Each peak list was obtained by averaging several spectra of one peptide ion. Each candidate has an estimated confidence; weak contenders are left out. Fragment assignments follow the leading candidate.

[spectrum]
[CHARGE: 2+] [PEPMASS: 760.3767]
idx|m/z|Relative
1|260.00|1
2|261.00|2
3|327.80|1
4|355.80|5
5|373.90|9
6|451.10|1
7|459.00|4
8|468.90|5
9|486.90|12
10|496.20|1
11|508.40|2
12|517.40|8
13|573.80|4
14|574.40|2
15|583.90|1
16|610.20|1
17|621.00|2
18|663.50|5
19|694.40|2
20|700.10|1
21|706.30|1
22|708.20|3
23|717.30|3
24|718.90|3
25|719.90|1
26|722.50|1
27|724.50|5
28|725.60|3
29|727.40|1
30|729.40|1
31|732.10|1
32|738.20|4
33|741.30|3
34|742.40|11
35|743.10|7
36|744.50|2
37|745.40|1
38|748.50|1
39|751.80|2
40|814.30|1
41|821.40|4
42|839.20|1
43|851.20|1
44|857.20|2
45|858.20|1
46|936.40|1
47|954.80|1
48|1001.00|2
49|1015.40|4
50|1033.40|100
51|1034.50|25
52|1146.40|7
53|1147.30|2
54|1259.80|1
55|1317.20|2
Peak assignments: 663.50 is y5 | 821.40 is y7 +GT | 1033.40 is y9 +PD | 517.40 is y9^2+ | 1146.40 is y10 +L | 573.80 is y10^2+ | 261.00 is b2 +EM | 486.90 is b4 +LL | 857.20 is b8 | 1015.40 is y9-18 | 738.20 is b7-18 | 459.00 is a4 | 373.90 is b3 or y6-18^2+ | 1034.50 is y9 iso1 | 1147.30 is y10 iso1
Sequence: EMLLPDGTPDYLR (prob. 99%)
Modifications: none | Elemental formula: C67H106N16O22S | Theoretical neutral mass: 1518.7388 Da | Share of listed intensity explained: 68% | Cleavages seen: 5 of 12

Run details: The material is from Schizosaccharomyces pombe. Tandem mass spectra were obtained by CID. Fragment tolerance: 0.5 m/z.